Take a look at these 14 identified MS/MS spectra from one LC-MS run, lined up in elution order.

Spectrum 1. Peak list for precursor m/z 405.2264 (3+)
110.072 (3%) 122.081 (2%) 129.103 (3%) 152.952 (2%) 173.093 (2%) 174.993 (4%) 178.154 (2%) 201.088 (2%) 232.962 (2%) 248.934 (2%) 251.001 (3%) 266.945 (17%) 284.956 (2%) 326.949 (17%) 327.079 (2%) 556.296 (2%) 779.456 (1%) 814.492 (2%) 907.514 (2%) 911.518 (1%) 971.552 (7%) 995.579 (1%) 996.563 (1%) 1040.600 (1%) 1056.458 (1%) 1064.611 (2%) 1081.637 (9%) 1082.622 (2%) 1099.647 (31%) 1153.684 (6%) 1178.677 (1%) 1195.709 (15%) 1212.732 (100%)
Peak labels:
814.492,y7
201.088,b2 +AE
996.563,b9
173.093,a2
Top candidate: AEQAALRQKQA
How sure: 90%
Order not fixed by the main ion series: A1-E2, Q3-A4, A5-K9, Q10-A11

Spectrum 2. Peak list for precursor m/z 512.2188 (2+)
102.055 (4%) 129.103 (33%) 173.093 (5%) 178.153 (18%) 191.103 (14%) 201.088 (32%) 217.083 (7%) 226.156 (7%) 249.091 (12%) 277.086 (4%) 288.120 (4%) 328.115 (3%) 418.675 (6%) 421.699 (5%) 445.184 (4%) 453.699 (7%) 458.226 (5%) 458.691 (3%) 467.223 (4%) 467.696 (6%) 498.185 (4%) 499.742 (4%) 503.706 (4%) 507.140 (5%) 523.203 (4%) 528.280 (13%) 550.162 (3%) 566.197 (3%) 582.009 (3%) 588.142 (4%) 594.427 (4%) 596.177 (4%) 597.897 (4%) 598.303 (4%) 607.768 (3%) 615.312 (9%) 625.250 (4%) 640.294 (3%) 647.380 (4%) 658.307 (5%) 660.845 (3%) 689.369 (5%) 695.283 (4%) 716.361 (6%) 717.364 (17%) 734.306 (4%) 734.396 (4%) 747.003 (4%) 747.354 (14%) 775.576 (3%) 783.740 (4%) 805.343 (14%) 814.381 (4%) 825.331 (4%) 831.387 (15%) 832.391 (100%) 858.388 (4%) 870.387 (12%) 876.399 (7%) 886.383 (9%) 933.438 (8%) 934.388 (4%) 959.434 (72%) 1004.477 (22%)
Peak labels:
747.354,y7
876.399,y8 +E
277.086,b2 +M[+15.9949]E
507.140,b4 +DD
734.306,b6 +KV
805.343,b7 +A
934.388,b8 +E
467.696,b8(2+)
201.088,y2-H2O
858.388,y8-H2O
328.115,b3-CH4SO
870.387,b8-CH4SO
458.691,b8-H2O(2+)
249.091,a2
503.706,parent-NH3(2+)
102.055,immonium E
Top candidate: M[+15.9949]EDDKVAEA
How sure: 99%
Order not fixed by the main ion series: K5-V6

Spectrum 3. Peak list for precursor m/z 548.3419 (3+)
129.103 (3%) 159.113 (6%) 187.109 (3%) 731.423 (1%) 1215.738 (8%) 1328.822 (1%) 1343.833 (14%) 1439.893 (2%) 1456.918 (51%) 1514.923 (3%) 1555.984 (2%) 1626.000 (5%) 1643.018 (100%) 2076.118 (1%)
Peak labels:
731.423,y6
1215.738,y10
1343.833,y11 +K
1456.918,y12 +L
1555.984,y13 +V
187.109,b2 +SV
129.103,y1-H2O
1439.893,y12-NH3
159.113,a2
1643.018,parent
Top candidate: SVLKSRKLAYRPPK
How sure: 90%
Order not fixed by the main ion series: S5-L8, A9-K14

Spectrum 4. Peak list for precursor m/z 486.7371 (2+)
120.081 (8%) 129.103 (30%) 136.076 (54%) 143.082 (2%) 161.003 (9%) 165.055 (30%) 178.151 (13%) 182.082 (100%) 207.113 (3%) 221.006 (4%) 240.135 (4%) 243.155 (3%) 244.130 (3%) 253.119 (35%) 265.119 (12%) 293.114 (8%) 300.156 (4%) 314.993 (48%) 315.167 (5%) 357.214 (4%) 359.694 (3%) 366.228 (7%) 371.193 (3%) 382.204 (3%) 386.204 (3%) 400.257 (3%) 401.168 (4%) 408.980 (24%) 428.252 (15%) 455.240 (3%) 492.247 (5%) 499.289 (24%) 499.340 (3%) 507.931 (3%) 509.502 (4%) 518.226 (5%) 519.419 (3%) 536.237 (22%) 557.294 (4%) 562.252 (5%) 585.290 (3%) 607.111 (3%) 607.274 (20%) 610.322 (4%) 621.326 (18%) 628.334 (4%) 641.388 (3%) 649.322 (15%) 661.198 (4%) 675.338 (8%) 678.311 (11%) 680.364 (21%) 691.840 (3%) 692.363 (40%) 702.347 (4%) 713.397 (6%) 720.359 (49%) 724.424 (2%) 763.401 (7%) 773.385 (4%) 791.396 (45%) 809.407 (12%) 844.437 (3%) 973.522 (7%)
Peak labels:
182.082,y1 +Y
253.119,y2 +A
680.364,y6
809.407,y7 +E
293.114,b2 +YE
536.237,b4 +KD
649.322,b5 +I
720.359,b6 +A
791.396,b7 +A
518.226,b4-H2O
702.347,b6-H2O
773.385,b7-H2O
265.119,a2
621.326,a5
692.363,a6
763.401,a7
143.082,AA internal
244.130,KD internal
300.156,DIA internal
357.214,KDI internal
371.193,DIAA internal
428.252,KDIA internal
136.076,immonium Y
Top candidate: YEKDIAAY
How sure: 99%
Order not fixed by the main ion series: K3-D4

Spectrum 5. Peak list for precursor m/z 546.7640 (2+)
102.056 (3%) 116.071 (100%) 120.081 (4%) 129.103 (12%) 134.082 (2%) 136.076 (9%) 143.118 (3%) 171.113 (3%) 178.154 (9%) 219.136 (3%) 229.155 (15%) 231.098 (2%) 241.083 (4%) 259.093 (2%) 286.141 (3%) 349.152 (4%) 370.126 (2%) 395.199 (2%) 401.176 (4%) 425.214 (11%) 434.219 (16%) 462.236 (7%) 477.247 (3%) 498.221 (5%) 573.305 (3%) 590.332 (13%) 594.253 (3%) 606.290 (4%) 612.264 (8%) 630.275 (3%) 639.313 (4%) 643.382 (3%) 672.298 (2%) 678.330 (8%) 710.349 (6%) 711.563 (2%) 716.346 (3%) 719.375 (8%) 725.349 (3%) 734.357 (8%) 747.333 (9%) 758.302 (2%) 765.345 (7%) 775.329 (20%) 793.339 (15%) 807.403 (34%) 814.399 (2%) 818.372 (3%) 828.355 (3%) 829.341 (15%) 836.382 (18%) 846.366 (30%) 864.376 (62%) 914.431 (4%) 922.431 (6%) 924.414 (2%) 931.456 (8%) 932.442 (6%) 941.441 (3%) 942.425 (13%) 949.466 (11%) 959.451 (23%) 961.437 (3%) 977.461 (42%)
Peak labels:
116.071,y1 +P
229.155,y2 +L
259.093,b2 +EE
630.275,b5 +EKN
793.339,b6 +Y
864.376,b7 +A
977.461,b8 +L
241.083,b2-H2O
370.126,b3-H2O
498.221,b4-H2O
612.264,b5-H2O
775.329,b6-H2O
846.366,b7-H2O
959.451,b8-H2O
102.056,a1
231.098,a2
765.345,a6
836.382,a7
949.466,a8
349.152,NYA internal
462.236,NYAL internal
477.247,KNYA internal
136.076,immonium Y
Top candidate: EEEKNYALP
How sure: 99%
Order not fixed by the main ion series: E3-N5

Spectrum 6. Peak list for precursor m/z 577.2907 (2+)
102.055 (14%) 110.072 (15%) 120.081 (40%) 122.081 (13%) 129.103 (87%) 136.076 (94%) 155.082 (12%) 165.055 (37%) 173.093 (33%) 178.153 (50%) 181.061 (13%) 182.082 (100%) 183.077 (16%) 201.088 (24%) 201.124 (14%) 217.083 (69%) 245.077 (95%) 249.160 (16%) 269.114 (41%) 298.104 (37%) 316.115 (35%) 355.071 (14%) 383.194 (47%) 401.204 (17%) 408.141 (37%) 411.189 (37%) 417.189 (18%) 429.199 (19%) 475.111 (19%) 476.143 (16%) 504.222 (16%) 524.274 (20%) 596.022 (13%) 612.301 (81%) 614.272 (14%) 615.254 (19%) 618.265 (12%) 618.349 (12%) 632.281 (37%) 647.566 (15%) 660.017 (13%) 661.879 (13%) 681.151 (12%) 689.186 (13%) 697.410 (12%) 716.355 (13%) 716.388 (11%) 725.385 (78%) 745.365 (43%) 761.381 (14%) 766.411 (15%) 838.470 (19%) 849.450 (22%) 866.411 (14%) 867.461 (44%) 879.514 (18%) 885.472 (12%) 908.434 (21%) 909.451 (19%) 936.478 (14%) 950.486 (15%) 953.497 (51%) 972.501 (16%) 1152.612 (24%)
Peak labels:
182.082,y1 +Y
269.114,y2 +S
612.301,y5 +KNT
725.385,y6 +L
838.470,y7 +I
953.497,y8 +D
201.088,b2 +EA
316.115,b3 +D
429.199,b4 +I
885.472,b8
972.501,b9 +S
936.478,y8-NH3
183.077,b2-H2O
298.104,b3-H2O
411.189,b4-H2O
524.274,b5-H2O
766.411,b7-H2O
867.461,b8-H2O
102.055,a1
173.093,a2
401.204,a4
136.076,immonium Y
Top candidate: EADILKNTSY
How sure: 99%
Order not fixed by the main ion series: E1-A2, K6-T8
Likely co-fragmented peptide: DEYIQSHNF [z=2] - b2 245.077, b3 408.141, y3 417.189, y4 504.222, y5 632.281, y6 745.365, y7 908.434

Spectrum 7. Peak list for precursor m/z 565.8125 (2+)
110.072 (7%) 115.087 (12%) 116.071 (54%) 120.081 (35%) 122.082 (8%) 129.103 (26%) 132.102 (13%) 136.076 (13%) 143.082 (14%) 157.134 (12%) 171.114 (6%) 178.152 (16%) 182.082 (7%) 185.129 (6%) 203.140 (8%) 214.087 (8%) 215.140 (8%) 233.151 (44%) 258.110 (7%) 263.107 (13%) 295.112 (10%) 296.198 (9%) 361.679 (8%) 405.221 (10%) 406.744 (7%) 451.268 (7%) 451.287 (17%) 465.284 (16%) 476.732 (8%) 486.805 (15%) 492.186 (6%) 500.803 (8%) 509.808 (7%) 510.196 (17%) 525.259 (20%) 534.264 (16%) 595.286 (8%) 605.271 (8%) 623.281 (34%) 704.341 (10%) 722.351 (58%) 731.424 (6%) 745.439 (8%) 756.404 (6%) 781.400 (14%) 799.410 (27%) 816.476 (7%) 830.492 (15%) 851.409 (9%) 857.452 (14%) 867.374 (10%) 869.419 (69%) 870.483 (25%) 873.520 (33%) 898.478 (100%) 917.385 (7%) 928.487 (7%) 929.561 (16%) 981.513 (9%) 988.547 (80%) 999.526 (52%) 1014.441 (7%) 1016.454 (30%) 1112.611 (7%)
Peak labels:
132.102,y1 +L
233.151,y2 +T
873.520,y9
988.547,y10 +D
143.082,b2 +AA
258.110,b3 +D
799.410,b9
898.478,b10 +V
999.526,b11 +T
215.140,y2-H2O
781.400,b9-H2O
981.513,b11-H2O
115.087,a2
870.483,a10
Top candidate: AADGGLRASVTL
How sure: 90%
Order not fixed by the main ion series: G4-S9
Likely co-fragmented peptide: EEHNIVFM[+15.9949]P [z=2] - y1 116.071, y2 263.107, b4 510.196, b5 623.281, b6 722.351, b7 869.419, b8 1016.454

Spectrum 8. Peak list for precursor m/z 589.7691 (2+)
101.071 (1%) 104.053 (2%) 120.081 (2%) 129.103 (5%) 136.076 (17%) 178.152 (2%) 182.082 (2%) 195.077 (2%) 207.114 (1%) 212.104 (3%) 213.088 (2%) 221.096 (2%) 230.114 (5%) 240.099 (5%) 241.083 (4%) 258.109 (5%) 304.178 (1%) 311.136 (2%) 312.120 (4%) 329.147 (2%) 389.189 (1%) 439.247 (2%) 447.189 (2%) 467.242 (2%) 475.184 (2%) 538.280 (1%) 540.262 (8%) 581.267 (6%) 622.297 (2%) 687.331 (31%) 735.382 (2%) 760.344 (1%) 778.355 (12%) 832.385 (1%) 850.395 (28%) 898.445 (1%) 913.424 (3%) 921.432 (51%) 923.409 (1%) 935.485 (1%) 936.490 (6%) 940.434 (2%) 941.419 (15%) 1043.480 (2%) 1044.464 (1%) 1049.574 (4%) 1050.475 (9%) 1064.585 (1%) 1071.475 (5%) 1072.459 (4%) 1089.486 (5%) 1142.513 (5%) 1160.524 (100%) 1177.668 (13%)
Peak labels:
221.096,y2 +MA
540.262,y4 +RY
687.331,y5 +F
850.395,y6 +Y
921.432,y7 +A
1050.475,y8 +E
258.109,b2 +QE
329.147,b3 +A
1089.486,b8
240.099,b2-H2O
241.083,b2-NH3
311.136,b3-H2O
312.120,b3-NH3
475.184,b4-NH3
778.355,b6-NH3
389.189,b6-H2O(2+)
940.434,b7-H2O
941.419,b7-NH3
1071.475,b8-H2O
1072.459,b8-NH3
101.071,a1
230.114,a2
304.178,FR internal
467.242,YFR internal
538.280,AYFR internal
104.053,immonium M
120.081,immonium F
136.076,immonium Y
Top candidate: QEAYFRYMA
How sure: 99%
Order not fixed by the main ion series: R6-Y7

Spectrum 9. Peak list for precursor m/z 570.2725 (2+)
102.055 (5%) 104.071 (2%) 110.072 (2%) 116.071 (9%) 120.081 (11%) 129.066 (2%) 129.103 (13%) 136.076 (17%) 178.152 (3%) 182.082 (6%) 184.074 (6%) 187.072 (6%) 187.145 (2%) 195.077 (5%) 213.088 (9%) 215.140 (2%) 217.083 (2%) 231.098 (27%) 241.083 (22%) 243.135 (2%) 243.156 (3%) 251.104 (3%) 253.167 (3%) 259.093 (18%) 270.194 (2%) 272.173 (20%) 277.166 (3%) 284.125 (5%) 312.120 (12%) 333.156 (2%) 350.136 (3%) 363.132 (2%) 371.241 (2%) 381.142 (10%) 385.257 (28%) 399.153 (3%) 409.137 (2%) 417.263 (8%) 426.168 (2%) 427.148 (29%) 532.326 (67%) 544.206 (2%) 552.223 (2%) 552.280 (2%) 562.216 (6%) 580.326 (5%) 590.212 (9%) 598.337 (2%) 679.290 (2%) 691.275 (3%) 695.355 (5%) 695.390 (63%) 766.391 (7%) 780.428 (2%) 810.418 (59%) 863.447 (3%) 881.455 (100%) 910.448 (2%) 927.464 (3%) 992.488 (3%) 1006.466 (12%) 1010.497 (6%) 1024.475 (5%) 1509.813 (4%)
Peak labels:
116.071,y1 +P
272.173,y2 +R
385.257,y3 +L
532.326,y4 +F
695.390,y5 +Y
810.418,y6 +D
881.455,y7 +A
1010.497,y8 +E
259.093,b2 +EE
1024.475,b8
863.447,y7-H2O
992.488,y8-H2O
241.083,b2-H2O
312.120,b3-H2O
427.148,b4-H2O
590.212,b5-H2O
1006.466,b8-H2O
102.055,a1
231.098,a2
187.072,AD internal
270.194,LR internal
350.136,ADY internal
417.263,FLR internal
426.168,DYF internal
580.326,YFLR internal
120.081,immonium F
136.076,immonium Y
Top candidate: EEADYFLRP
How sure: 99%
Order not fixed by the main ion series: none

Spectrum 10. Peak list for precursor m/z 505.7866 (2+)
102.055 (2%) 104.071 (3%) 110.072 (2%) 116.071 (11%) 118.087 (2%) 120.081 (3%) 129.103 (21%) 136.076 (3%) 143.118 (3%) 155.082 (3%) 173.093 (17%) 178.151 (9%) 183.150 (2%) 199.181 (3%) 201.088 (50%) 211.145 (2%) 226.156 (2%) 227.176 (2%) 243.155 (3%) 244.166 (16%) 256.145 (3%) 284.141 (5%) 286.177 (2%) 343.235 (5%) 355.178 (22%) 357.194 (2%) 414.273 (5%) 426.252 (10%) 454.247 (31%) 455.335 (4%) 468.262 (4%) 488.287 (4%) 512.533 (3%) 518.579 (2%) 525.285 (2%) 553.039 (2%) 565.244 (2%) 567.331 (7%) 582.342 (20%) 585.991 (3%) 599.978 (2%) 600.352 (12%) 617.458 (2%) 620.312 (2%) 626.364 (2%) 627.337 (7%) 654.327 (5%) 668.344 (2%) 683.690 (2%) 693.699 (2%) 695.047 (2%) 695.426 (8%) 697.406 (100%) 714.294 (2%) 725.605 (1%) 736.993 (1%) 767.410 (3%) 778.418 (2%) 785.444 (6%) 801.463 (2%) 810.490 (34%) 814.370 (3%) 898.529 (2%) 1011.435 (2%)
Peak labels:
116.071,y1 +P
244.166,y2 +K
343.235,y3 +V
414.273,y4 +A
600.352,y5 +W
697.406,y6 +P
810.490,y7 +L
201.088,b2 +AE
668.344,b6
767.410,b7 +V
226.156,y2-H2O
173.093,a2
286.177,a3
183.150,LP-CO internal
211.145,LP internal
256.145,PW-CO internal
284.141,PW internal
355.178,PWA internal
357.194,WAV internal
454.247,PWAV internal
468.262,LPWA internal
582.342,PWAVK internal
102.055,immonium E
Top candidate: AELPWAVKP
How sure: 99%
Order not fixed by the main ion series: A1-E2

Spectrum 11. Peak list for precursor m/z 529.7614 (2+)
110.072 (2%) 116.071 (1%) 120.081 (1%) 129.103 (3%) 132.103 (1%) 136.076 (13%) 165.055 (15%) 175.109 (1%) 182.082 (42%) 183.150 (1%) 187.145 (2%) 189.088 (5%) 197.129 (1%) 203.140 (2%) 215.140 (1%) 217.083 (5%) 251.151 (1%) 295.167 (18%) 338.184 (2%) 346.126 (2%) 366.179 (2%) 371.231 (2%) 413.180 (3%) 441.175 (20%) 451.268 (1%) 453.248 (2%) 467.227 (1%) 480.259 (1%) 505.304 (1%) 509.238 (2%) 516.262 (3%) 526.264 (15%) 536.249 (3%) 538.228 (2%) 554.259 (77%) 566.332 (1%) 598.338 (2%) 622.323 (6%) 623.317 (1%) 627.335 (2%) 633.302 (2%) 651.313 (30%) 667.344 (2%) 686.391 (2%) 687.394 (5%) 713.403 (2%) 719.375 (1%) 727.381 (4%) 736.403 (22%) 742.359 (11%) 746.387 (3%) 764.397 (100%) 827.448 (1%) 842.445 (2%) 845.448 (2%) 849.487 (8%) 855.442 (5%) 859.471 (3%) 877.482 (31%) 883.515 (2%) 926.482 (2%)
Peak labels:
116.071,y1 +P
453.248,y4 +SHL
566.332,y5 +L
713.403,y6 +F
842.445,y7 +E
217.083,b2 +SE
346.126,b3 +E
189.088,a2
110.072,immonium H
120.081,immonium F
Top candidate: SEEFLSHLP
How sure: 90%
Order not fixed by the main ion series: S1-E2, S6-L8

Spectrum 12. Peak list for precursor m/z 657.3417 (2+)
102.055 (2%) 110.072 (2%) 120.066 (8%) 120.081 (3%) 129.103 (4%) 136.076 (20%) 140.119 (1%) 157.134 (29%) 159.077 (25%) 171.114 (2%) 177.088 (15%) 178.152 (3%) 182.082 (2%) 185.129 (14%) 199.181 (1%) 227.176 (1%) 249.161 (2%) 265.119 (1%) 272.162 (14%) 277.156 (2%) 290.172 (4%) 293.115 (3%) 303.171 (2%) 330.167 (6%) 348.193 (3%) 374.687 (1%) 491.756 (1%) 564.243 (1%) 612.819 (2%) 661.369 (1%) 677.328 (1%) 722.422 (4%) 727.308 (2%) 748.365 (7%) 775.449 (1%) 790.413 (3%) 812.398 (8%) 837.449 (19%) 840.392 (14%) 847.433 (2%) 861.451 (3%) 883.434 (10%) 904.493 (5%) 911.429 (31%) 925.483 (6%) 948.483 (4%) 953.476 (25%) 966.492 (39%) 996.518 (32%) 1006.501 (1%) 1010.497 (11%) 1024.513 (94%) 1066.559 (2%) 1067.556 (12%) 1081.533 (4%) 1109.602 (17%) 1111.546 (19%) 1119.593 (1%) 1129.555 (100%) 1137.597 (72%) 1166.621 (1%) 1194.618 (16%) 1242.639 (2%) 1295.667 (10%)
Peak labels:
120.066,y1 +T
177.088,y2 +G
290.172,y3 +L
722.422,y6 +RYL
837.449,y7 +D
966.492,y8 +E
1129.555,y9 +Y
1242.639,y10 +L
185.129,b2 +AL
348.193,b3 +Y
748.365,b6 +EDR
374.687,b6(2+)
911.429,b7 +Y
1024.513,b8 +L
1137.597,b9 +L
1194.618,b10 +G
102.055,y1-H2O
159.077,y2-H2O
272.162,y3-H2O
948.483,y8-H2O
1111.546,y9-H2O
612.819,y10-H2O(2+)
1006.501,b8-H2O
1119.593,b9-H2O
157.134,a2
883.434,a7
996.518,a8
1109.602,a9
1166.621,a10
171.114,LG internal
199.181,LL-CO internal
227.176,LL internal
249.161,LY-CO internal
265.119,YE-CO internal
277.156,LY internal
293.115,YE internal
564.243,YEDR internal
136.076,immonium Y
Top candidate: ALYEDRYLLGT
How sure: 99%
Order not fixed by the main ion series: none

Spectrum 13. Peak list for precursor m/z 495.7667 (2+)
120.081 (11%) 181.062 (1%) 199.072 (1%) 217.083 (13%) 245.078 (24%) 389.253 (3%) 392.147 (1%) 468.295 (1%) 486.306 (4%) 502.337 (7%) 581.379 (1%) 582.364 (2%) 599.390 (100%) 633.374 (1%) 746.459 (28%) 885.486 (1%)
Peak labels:
389.253,y3 +TRL
502.337,y4 +L
599.390,y5 +P
746.459,y6 +F
245.078,b2 +DE
392.147,b3 +F
581.379,y5-H2O
582.364,y5-NH3
217.083,a2
468.295,PLTR internal
120.081,immonium F
Top candidate: DEFPLTRL
How sure: 95%
Order not fixed by the main ion series: D1-E2, T6-L8

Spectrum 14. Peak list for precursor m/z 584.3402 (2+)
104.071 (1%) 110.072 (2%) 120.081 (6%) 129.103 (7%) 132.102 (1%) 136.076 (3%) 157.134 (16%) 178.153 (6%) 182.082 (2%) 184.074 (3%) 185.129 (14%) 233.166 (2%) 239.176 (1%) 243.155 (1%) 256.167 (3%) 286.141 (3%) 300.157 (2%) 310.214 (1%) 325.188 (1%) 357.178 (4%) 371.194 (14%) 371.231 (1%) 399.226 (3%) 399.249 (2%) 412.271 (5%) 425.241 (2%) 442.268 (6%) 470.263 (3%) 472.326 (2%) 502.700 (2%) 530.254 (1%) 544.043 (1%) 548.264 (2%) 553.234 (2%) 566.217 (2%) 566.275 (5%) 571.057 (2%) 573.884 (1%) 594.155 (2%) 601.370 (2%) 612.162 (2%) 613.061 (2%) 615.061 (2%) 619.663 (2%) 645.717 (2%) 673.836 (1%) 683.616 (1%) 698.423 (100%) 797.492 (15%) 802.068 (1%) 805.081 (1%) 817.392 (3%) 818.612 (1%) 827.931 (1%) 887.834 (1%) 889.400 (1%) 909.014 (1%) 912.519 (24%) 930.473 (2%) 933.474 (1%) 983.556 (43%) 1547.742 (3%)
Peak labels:
132.102,y1 +L
472.326,y4 +LAR
601.370,y5 +E
698.423,y6 +P
797.492,y7 +V
399.249,y7(2+)
912.519,y8 +D
983.556,y9 +A
185.129,b2 +AL
256.167,b3 +A
371.194,b4 +D
470.263,b5 +V
157.134,a2
442.268,a5
286.141,ADV internal
300.157,LAD internal
399.226,LADV internal
Top candidate: ALADVPELARL
How sure: 99%
Order not fixed by the main ion series: A1-L2, L8-R10

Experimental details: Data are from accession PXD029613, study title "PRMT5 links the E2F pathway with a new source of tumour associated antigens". Organism(s): Homo sapiens. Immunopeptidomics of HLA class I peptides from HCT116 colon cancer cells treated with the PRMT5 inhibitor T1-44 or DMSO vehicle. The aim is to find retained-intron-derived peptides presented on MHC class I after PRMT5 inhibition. Conditions of this sample: strain: HCT116; material: colon cancer cells. The peptides were not produced by a protease digestion step. The mass spectrometer was Orbitrap Fusion Lumos.